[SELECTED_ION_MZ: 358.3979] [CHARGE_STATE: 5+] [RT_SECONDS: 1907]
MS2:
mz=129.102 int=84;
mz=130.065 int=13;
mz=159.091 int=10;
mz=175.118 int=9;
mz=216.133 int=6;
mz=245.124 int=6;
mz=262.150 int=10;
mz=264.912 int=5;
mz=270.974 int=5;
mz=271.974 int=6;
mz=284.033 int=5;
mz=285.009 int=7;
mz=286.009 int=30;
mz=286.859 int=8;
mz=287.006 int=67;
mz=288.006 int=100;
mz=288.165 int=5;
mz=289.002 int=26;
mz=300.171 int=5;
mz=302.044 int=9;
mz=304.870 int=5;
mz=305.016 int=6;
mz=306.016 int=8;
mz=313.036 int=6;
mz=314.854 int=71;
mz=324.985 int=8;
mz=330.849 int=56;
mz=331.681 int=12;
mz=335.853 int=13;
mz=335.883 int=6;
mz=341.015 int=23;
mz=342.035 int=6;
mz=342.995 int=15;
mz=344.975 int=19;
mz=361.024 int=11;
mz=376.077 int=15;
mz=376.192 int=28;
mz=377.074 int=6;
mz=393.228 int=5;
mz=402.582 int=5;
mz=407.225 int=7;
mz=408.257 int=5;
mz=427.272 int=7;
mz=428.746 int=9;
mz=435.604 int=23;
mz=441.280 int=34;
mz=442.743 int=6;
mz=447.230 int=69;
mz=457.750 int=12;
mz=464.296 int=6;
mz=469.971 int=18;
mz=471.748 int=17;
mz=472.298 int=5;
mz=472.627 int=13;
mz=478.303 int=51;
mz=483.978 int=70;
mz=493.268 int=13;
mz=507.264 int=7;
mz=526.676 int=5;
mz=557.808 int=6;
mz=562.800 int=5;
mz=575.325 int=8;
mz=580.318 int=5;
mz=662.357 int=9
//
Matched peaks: y(4) (447.230), y(3) (376.192), y(6)++ (331.681), Imm-W (159.091), y(2) (262.150), y(1) (175.118), y(6) (662.357), y(5) (575.325), b(8)++ (507.264), y(2)-NH3 (245.124), b(7)++ (442.743), b(5)++ (300.171), y(5)++ (288.165)
Top candidate: ATNRRVWELSKANSR, probability 0.99
PTMs: none; Elemental formula: C75H126N28O23; Monoisotopic mass: 1786.9551 Da; Precursor error: -1.1 ppm; Organism: Homo sapiens; Measured neutral mass: 1786.953 Da

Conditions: The sample material stems from Homo sapiens. Experimental condition: material: tumor tissue; clinical group: clear cell renal cell carcinoma; extract: HLA class II peptides (Tü39 and L243 immunoprecipitation). Peptides analyzed as is, no protease digest. Precursors were fragmented using HCD; instrument: LTQ Orbitrap.